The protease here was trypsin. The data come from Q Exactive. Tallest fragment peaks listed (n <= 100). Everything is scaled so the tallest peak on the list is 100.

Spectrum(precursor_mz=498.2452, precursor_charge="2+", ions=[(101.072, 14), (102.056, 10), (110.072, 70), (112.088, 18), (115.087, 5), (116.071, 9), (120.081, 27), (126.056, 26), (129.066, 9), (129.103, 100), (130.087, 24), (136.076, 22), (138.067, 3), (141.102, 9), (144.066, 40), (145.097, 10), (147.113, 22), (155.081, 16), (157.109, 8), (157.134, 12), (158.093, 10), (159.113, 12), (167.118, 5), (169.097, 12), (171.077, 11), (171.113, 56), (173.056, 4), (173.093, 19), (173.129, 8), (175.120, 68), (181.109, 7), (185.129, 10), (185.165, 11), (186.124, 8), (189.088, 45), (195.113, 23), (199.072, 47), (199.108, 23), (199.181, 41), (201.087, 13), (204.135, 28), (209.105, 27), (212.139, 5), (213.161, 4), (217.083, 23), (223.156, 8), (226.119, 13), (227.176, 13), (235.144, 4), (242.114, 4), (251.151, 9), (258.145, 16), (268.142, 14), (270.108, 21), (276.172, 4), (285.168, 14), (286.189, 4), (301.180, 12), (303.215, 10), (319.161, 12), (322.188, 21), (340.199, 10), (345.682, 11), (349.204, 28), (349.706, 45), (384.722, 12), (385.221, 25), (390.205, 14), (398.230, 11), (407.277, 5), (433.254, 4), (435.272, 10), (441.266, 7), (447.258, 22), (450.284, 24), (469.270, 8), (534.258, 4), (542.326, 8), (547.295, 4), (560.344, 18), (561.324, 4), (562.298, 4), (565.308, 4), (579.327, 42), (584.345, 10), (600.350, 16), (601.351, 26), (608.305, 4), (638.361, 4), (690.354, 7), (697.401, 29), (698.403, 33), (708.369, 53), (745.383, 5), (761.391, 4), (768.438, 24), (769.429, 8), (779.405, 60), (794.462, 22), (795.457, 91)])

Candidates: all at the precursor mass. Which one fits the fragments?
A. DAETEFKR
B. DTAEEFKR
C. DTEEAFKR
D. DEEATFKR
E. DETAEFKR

Option B. The matched b and y ions number 4 for A, 8 for B, 6 for C, 4 for D and 4 for E.

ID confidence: near certain
Identified fragments:
  175.120 y1
  303.215 y2
  450.284 y3
  579.327 y4
  708.369 y5
  779.405 y6
  390.205 y6++
  217.083 b2
  157.109 y1-H2O
  158.093 y1-NH3
  286.189 y2-NH3
  433.254 y3-NH3
  562.298 y4-NH3
  690.354 y5-H2O
  345.682 y5-H2O++
  761.391 y6-H2O
  199.072 b2-H2O
  270.108 b3-H2O
  189.088 a2
  534.258 internal-EEFK
  102.056 E immonium
  112.088 R-NH3 immonium
  120.081 F immonium